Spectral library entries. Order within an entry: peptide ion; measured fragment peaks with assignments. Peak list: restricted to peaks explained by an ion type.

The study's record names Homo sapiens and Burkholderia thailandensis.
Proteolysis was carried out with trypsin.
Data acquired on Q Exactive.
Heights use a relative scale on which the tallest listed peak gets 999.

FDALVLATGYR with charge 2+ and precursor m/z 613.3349
120.081 (423) <imm(F)>
136.076 (63) <imm(Y)>
157.134 (60) <AL-CO internal>
158.091 (21) <y1-NH3>
175.119 (97) <y1>
185.128 (109) <AL internal>
185.165 (60) <LV-CO internal>
187.070 (18) <DA internal>
213.160 (60) <LV internal>
235.108 (159) <a2>
263.103 (650) <b2>
284.197 (60) <ALV internal>
300.156 (134) <DAL internal>
306.143 (19) <a3>
316.130 (13) <b3-H2O>
321.153 (25) <y2-NH3>
334.140 (791) <b3>
338.181 (21) <y2>
378.178 (35) <y3-NH3>
395.204 (110) <y3>
399.224 (81) <DALV internal>
419.229 (128) <a4>
429.209 (13) <b4-H2O>
447.222 (99) <b4>
479.226 (40) <y4-NH3>
496.251 (189) <y4>
518.300 (44) <a5>
546.294 (45) <b5>
549.282 (18) <y5-H2O>
550.263 (23) <y5-NH3>
567.289 (473) <y5>
662.363 (24) <y6-H2O>
680.372 (999) <y6>
779.441 (804) <y7>
892.526 (222) <y8>
963.564 (196) <y9>
1078.594 (79) <y10>
P(correct): 0.99

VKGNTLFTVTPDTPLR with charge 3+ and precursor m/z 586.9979
120.081 (338) <imm(F)>
171.113 (36) <TP-CO internal>
173.128 (98) <TV-CO internal>
175.119 (149) <y1>
183.113 (29) <TV-H2O internal>
185.092 (48) <PD-CO internal>
199.108 (29) <TP internal>
201.124 (136) <TV internal>
211.145 (32) <b2-NH3>
213.087 (97) <PD internal>
215.139 (56) <TL internal>
221.128 (30) <FT-CO internal>
228.170 (48) <b2>
231.112 (52) <FT-H2O internal>
249.125 (45) <FT internal>
273.120 (43) <GNT internal>
288.203 (135) <y2>
302.170 (52) <TVT internal>
314.134 (29) <TPD internal>
340.690 (99) <y6-H2O 2+>
349.695 (440) <y6 2+>
368.230 (52) <y3-NH3>
385.256 (116) <y3>
386.202 (31) <GNTL internal>
400.220 (156) <y7 2+>
422.241 (67) <b8-H2O 2+>
486.304 (600) <y4>
500.283 (49) <b5>
531.301 (41) <b10 2+>
583.318 (35) <y5-H2O>
601.331 (198) <y5>
613.367 (104) <b6>
680.374 (28) <y6-H2O>
681.360 (31) <y6-NH3>
698.384 (999) <y6>
760.436 (96) <b7>
799.432 (354) <y7>
843.474 (171) <b8-H2O>
861.483 (145) <b8>
898.504 (106) <y8>
960.553 (108) <b9>
999.548 (66) <y9>
1061.591 (31) <b10>
P(correct): 0.98

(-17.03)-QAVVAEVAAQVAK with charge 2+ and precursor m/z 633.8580
101.071 (38) <imm(Q)>
102.055 (19) <imm(E)>
115.087 (13) <AA-CO internal>
129.102 (66) <y1-H2O>
130.087 (73) <y1-NH3>
143.081 (27) <AA internal>
143.118 (93) <AV-CO internal>
147.113 (141) <y1>
155.081 (21) <a2>
171.113 (208) <AV internal>
171.149 (113) <VV-CO internal>
173.092 (44) <AE-CO internal>
183.076 (24) <b2>
199.144 (56) <VV internal>
200.104 (56) <AQ internal>
200.140 (32) <y2-H2O>
201.087 (160) <AE internal>
201.123 (35) <y2-NH3>
218.150 (188) <y2>
228.134 (23) <QV internal>
229.118 (17) <EV internal>
242.149 (37) <VAA internal>
254.150 (221) <a3>
270.181 (12) <AVV internal>
271.140 (120) <AAQ internal>
282.145 (474) <b3>
299.171 (56) <AQV internal>
300.155 (288) <VAE internal>
317.218 (236) <y3>
343.711 (16) <y7 2+>
353.218 (646) <a4>
370.208 (161) <VAAQ internal>
371.191 (76) <AEVA internal>
381.213 (948) <b4>
399.224 (48) <VVAE internal>
424.255 (28) <a5>
427.266 (24) <y4-H2O>
428.252 (60) <y4-NH3>
445.276 (138) <y4>
452.251 (459) <b5>
516.314 (338) <y5>
581.294 (271) <b6>
587.352 (676) <y6>
662.349 (20) <b7-H2O>
680.359 (102) <b7>
686.420 (634) <y7>
751.399 (71) <b8>
797.451 (71) <y8-H2O>
815.462 (712) <y8>
868.484 (24) <y9-H2O>
869.481 (27) <y9-NH3>
886.500 (999) <y9>
985.563 (94) <y10>
P(correct): 0.99

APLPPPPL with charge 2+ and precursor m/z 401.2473
141.102 (165) <a2>
169.097 (281) <b2>
211.145 (93) <y2-H2O>
229.155 (999) <y2>
264.170 (107) <b3-H2O>
282.182 (40) <b3>
308.198 (51) <y3-H2O>
326.208 (356) <y3>
351.240 (54) <a4>
379.234 (544) <b4>
392.733 (74) <precursor-NH3 2+>
405.251 (112) <y4-H2O>
423.261 (156) <y4>
448.291 (256) <a5>
476.287 (848) <b5>
520.316 (133) <y5>
545.344 (220) <a6>
573.340 (363) <b6>
P(correct): 0.95